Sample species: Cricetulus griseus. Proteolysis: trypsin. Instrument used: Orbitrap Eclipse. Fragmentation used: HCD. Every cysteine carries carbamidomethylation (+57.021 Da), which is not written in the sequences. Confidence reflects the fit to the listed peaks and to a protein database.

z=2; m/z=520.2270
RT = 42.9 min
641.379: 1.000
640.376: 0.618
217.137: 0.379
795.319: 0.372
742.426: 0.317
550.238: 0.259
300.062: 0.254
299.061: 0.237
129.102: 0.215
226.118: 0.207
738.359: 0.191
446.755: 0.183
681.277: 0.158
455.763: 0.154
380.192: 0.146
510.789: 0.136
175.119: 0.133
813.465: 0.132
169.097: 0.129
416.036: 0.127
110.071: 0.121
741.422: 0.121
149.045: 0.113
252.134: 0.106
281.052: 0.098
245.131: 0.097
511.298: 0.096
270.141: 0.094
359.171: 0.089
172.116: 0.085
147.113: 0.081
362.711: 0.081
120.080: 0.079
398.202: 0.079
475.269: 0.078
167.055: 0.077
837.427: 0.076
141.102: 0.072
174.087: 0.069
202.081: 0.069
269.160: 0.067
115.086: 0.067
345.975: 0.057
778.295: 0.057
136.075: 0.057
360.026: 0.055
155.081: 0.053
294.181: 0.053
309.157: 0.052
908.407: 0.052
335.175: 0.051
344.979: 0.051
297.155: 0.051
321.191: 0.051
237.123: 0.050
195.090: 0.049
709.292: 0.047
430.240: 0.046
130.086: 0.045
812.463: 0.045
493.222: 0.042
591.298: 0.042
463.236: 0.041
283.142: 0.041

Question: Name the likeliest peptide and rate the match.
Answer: MLNMGSACR
Certainty: confident

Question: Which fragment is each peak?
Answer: {"175.119": "y1+", "217.137": "a2+", "245.131": "b2+", "359.171": "b3+", "493.222": "y4+", "550.238": "y5+", "681.277": "y6+", "778.295": "y7-NH3+", "795.319": "y7+", "908.407": "y8+"}